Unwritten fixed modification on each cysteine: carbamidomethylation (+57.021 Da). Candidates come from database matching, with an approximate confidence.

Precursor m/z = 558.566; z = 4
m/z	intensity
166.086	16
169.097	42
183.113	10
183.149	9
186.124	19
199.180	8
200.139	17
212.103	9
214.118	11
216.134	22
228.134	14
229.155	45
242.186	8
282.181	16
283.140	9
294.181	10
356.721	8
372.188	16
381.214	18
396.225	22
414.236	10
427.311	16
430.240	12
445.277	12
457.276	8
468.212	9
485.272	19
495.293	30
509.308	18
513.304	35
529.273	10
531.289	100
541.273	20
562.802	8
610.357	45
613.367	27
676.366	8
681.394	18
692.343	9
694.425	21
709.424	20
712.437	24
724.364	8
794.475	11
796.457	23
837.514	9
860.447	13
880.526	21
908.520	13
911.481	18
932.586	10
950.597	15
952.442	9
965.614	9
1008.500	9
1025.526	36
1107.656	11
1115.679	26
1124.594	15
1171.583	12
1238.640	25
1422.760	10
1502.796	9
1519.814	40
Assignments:
  166.086 y1
  169.097 internal PA
  183.113 b2-NH3
  186.124 internal KG
  200.139 b2
  214.118 internal NV
  216.134 internal KS
  228.134 internal IN
  242.186 internal LK
  282.181 internal PAI
  294.181 y2
  356.721 b7^2+
  372.188 b4
  381.214 y3
  396.225 internal PAIN
  414.236 internal KGDL
  445.277 internal TKSK
  457.276 a5
  485.272 b5
  495.293 internal PAINV
  509.308 y4
  562.802 y10^2+
  610.357 y5
  613.367 b6
  676.366 y12^2+
  694.425 b7-H2O
  709.424 y6
  712.437 b7
  796.457 y7
  880.526 b9
  911.481 y8
  1008.500 y9-NH3
  1025.526 y9
  1107.656 b11
  1124.594 y10
  1238.640 y11
  1422.760 y13
  1502.796 y14-NH3
  1519.814 y14
Assignment: AKGDLKVPAINVNDSVTKSKF [99%]
Molecular formula: C99H167N27O31 | Monoisotopic mass: 2230.2321 Da | Bonds covered: 18 of 20 | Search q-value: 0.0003 | Source protein: Adenosylhomocysteinase (ahcy-1, P27604) | Species: Caenorhabditis elegans | Neutral mass: 2230.235 Da

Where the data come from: Organism of origin: Caenorhabditis elegans. The sample: strain: syp-4::ha(ie29); gfp::cosa-1(meIs8); genotype: HA-tagged SYP-4, GFP-tagged COSA-1; material: meiotic nuclei from germline; time: young adult (48 hours after L1); medium: peptone-enriched nematode growth medium with E. coli OP50; treatment: bait: anti-HA antibody (SYP-4::HA); extract: anti-HA immunoprecipitation, in-gel digestion. Protease used: chymotrypsin.